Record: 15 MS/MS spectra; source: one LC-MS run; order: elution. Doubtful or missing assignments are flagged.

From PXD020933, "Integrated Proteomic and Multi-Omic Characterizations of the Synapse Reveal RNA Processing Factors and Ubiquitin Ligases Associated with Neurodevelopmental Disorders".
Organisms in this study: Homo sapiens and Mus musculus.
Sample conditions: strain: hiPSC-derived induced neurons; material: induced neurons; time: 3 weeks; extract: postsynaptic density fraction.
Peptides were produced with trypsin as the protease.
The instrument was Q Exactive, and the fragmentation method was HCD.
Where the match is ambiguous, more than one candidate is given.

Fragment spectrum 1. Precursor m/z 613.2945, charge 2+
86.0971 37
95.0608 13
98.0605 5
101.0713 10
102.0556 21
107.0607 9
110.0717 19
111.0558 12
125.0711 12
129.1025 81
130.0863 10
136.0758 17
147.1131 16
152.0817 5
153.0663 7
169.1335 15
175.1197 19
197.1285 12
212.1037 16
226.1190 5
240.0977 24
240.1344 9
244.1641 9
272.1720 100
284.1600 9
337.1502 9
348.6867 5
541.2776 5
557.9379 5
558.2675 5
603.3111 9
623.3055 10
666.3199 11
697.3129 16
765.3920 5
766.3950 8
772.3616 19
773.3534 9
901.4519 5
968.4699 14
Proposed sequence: [Acetyl]-TNPVSSGPGDPR 40%; alternatively another sequence or form 60%
Annotation:
175.12 y1
272.17 y2
541.28 y5
772.36 y8
968.47 y10
240.10 b2-H2O
337.15 b3-H2O
212.10 int. GPG
284.16 int. PVS

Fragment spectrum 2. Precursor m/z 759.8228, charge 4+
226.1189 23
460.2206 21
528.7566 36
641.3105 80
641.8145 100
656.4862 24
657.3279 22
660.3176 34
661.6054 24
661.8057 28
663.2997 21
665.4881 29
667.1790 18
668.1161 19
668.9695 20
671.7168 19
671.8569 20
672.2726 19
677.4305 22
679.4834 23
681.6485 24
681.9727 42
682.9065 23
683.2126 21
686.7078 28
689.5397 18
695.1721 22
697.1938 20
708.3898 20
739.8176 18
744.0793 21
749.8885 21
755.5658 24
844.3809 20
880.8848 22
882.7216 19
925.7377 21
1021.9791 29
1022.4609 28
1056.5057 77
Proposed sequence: no peptide assigned

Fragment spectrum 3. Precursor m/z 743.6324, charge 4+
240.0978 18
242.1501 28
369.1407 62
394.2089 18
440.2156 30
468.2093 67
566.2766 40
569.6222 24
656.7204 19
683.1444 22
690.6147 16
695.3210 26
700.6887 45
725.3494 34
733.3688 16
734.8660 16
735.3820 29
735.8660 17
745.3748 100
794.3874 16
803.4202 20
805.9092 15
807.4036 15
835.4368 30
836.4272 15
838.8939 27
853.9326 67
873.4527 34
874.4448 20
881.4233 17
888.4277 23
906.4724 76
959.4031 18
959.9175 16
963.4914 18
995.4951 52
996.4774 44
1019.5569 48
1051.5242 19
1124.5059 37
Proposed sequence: VM[Oxidation]SQEIQEQLHKQQEVIADKQMSVK with an M+1 precursor 55%; alternatively another sequence or form 45%
Annotation:
835.44 y7
906.47 y8
1019.56 y9
836.43 b21^3
725.35 b12-H2O^2

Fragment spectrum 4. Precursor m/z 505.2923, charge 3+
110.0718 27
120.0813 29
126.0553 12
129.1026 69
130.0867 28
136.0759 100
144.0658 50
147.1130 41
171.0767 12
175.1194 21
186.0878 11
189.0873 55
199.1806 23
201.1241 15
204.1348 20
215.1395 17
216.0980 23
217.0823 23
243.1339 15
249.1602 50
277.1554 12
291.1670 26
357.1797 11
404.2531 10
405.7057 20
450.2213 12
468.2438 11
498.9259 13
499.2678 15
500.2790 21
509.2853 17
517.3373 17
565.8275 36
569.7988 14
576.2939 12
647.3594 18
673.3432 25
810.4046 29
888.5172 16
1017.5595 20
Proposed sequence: not identified

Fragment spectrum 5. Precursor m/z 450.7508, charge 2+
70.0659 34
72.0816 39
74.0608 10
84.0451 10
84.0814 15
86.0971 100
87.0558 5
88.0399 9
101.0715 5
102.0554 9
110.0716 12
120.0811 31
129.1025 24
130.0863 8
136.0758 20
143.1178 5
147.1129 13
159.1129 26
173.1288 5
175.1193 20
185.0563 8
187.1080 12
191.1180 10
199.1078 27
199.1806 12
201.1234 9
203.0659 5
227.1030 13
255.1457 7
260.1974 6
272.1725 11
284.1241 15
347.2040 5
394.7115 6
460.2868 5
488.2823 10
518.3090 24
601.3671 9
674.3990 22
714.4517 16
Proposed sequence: [Delta:H(2)C(2)]-EAGVFVPR 85%; alternatively another sequence or form 15%
Annotation:
175.12 y1
272.17 y2
518.31 y4
674.40 y6
227.10 b2
284.12 b3
255.15 y2-NH3
199.11 a2
70.07 imm. P
72.08 imm. V
84.05 imm. E-H2O
102.06 imm. E
120.08 imm. F

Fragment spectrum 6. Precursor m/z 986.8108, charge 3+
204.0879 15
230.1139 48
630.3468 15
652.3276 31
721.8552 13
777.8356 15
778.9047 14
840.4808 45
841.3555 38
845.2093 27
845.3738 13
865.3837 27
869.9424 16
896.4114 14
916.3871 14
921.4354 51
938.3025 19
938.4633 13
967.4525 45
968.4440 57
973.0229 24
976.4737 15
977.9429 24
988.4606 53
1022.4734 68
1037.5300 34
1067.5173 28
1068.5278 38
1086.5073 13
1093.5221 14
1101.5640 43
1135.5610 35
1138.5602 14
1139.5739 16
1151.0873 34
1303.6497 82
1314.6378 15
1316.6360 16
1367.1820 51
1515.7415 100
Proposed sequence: LGLDTSKDAANNNQPDPALTSGDETSLGR with an M+1 precursor 60%; alternatively another sequence or form 40%
Annotation:
921.44 y9
1022.47 y10
1135.56 y11
1303.65 y13
652.33 y13^2
1515.74 y15
1314.64 b13
721.86 b14^2
1068.53 b11-H2O

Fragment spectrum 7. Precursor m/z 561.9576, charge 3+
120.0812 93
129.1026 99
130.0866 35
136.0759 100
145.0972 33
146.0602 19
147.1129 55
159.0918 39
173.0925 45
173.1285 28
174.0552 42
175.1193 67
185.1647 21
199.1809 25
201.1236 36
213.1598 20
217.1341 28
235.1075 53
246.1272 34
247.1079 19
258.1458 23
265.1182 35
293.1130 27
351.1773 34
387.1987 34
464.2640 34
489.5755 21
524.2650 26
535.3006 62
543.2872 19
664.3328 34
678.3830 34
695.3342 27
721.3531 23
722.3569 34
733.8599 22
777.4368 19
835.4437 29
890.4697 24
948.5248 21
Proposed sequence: NVHLAPGW[Dioxidation]LM[Oxidation]QLEK 35%; alternatively another sequence or form 65%
Annotation:
147.11 y1
664.33 y5
351.18 b3
464.26 b4
535.30 b5
129.10 y1-H2O
130.09 y1-NH3
258.15 y2-H2O
159.09 imm. W

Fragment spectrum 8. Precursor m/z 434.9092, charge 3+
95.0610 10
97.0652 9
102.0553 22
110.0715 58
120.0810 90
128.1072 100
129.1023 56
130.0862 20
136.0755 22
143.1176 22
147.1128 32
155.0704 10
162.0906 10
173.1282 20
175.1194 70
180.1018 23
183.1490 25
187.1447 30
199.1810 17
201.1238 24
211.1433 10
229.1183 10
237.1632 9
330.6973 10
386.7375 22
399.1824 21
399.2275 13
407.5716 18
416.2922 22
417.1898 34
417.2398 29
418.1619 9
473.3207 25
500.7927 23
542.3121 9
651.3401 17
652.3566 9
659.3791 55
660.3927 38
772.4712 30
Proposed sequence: KLC[Carbamidomethyl]SGPEGGLRK with an M+1 precursor 55%; alternatively another sequence or form 45%
Annotation:
147.11 y1
416.29 y3
473.32 y4
237.16 y4^2
659.38 y6
129.10 y1-H2O
130.09 y1-NH3
102.06 imm. E

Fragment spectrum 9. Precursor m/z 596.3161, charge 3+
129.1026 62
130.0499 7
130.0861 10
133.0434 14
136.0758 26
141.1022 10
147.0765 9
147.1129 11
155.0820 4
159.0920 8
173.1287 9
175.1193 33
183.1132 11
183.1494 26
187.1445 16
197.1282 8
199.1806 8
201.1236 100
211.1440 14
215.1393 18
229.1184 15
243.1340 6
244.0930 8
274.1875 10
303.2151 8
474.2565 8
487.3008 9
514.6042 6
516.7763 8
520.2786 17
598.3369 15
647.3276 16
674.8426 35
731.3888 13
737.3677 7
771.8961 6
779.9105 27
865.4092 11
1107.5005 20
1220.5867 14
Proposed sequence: DLPIKLNQW[Dioxidation]C[Carbamidomethyl]NVVR 90%
Annotation:
175.12 y1
274.19 y2
487.30 y4
647.33 y5
1107.50 y8
1220.59 y9
674.84 y10^2
731.39 y11^2
779.91 y12^2
520.28 y12^3
229.12 b2
201.12 a2
183.15 int. LP-CO
211.14 int. LP
133.04 imm. C(cam)
159.09 imm. W

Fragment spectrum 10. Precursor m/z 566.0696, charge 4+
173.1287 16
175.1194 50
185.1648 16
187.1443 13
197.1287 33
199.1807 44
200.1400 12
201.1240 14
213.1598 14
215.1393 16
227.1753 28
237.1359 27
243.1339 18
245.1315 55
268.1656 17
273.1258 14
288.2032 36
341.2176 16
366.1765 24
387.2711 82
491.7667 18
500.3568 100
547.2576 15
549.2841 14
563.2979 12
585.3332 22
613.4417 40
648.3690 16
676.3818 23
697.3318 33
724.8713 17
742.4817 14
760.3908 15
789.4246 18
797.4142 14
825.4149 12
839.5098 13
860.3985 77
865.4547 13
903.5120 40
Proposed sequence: VHELEQQN[Deamidated]KVLEAELLVLR 55%; alternatively VHELEQ[Deamidated]QNKVLEAELLVLR 20%; alternatively VHELEQQ[Deamidated]NKVLEAELLVLR 20%
Positional isomers that this scan does not fully resolve.
Annotation (top candidate):
175.12 y1
288.20 y2
387.27 y3
500.36 y4
613.44 y5
742.48 y6
237.14 b2
366.18 b3
724.87 b12^2
760.39 b13^2

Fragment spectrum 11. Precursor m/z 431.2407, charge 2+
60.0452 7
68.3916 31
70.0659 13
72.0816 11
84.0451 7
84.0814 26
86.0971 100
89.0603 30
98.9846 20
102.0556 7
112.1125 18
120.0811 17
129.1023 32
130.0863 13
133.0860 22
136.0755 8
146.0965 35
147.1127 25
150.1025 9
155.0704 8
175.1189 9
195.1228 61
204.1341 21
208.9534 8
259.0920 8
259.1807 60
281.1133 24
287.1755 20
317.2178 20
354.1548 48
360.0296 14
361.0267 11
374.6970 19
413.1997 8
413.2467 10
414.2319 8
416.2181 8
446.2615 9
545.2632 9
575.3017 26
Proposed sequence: [Delta:H(2)C(2)]-LFEELGK 85%; alternatively another sequence or form 15%
Annotation:
147.11 y1
204.13 y2
317.22 y3
446.26 y4
575.30 y5
287.18 b2
416.22 b3
545.26 b4
129.10 y1-H2O
130.09 y1-NH3
112.11 a1
259.18 a2
259.09 int. EE
84.05 imm. E-H2O
84.08 imm. K-NH3
86.10 imm. L/I
102.06 imm. E
120.08 imm. F

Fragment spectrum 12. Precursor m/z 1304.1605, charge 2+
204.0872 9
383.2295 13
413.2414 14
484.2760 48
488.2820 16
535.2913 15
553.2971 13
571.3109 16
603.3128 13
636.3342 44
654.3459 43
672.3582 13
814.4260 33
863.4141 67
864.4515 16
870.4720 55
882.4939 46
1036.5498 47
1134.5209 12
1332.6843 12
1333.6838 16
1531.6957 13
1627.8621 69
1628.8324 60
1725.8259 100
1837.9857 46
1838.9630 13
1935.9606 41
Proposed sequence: TPTLASTPIPPTPQAPS[Phospho]PAVDAEIR 90%
Annotation:
488.28 y4
603.31 y5
870.47 y8
1134.52 y10
1531.70 y14
1725.83 y16
863.41 y16^2
1935.96 y18
413.24 b4
484.28 b5
571.31 b6
672.36 b7
882.49 b9
1036.55 y10-H3PO4
1332.68 y13-H3PO4
1627.86 y16-H3PO4
814.43 y16-H3PO4^2
1837.99 y18-H3PO4
553.30 b6-H2O
654.35 b7-H2O
383.23 int. PTLA
1333.68 y13-H3PO4 M+1

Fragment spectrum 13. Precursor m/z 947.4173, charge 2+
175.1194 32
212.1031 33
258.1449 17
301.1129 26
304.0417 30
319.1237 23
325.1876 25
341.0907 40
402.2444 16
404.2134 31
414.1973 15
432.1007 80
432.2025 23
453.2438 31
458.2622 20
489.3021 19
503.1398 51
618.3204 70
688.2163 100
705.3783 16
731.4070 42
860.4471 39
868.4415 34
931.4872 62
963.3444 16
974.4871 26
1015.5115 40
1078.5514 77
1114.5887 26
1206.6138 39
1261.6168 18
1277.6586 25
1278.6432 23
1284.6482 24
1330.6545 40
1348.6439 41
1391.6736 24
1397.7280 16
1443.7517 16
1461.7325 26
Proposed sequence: C[Pyro-carbamidomethyl]C[Carbamidomethyl]QANAQFAEISENLR 90%
Annotation:
175.12 y1
402.24 y3
618.32 y5
731.41 y6
860.45 y7
931.49 y8
1078.55 y9
1206.61 y10
1277.66 y11
1391.67 y12
304.04 b2
432.10 b3
503.14 b4
688.22 b6
963.34 b8

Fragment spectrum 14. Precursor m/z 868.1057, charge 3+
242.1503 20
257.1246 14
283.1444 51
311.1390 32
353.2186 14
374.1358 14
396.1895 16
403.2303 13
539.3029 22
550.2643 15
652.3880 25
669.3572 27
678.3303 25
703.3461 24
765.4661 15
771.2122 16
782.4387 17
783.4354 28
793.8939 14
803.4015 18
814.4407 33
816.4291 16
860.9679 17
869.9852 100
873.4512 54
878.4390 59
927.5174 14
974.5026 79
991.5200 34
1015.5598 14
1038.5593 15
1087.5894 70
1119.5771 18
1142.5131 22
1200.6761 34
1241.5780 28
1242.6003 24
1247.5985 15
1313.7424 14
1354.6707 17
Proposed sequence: FYFDPKQTDVLQQLSIQM[Oxidation]ANAK with an M+1 precursor 85%; alternatively FYFDPKQTDVLQ[Deamidated]QLSIQM[Oxidation]ANAK 5%
The 1 Da shift has two readings: isotope or deamidation.
Annotation (top candidate):
403.23 y4
550.26 y5
678.33 y6
878.44 y8
991.52 y9
1119.58 y10
311.14 b2
1142.51 b9
1241.58 b10
1354.67 b11
814.44 y8-CH4SO
974.50 y9-NH3
283.14 a2
257.12 int. ANA
669.36 int. PKQTDV

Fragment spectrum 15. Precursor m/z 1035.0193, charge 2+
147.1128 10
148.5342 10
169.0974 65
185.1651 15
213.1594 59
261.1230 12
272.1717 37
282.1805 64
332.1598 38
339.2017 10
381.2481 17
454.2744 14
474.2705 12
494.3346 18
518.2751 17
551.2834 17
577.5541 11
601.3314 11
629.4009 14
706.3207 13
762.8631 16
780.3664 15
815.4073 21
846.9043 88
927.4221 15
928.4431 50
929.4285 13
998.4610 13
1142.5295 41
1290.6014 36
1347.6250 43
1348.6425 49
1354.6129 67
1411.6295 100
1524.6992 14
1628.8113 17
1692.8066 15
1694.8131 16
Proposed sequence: VLYPALGPDGSAFFDM[Oxidation]VPR with an M+1 precursor 99%
Annotation:
272.17 y2
518.28 y4
780.37 y6
927.42 y7
998.46 y8
1142.53 y10
1354.61 y12
1411.63 y13
706.32 y13^2
1524.70 y14
762.86 y14^2
1692.81 y16
846.90 y16^2
928.44 y17^2
213.16 b2
454.27 y4-CH4SO
1347.63 y13-CH4SO
1628.81 y16-CH4SO
185.17 a2
169.10 int. PA
261.12 int. YP
282.18 int. PAL
332.16 int. YPA
339.20 int. PALG
551.28 int. PALGPD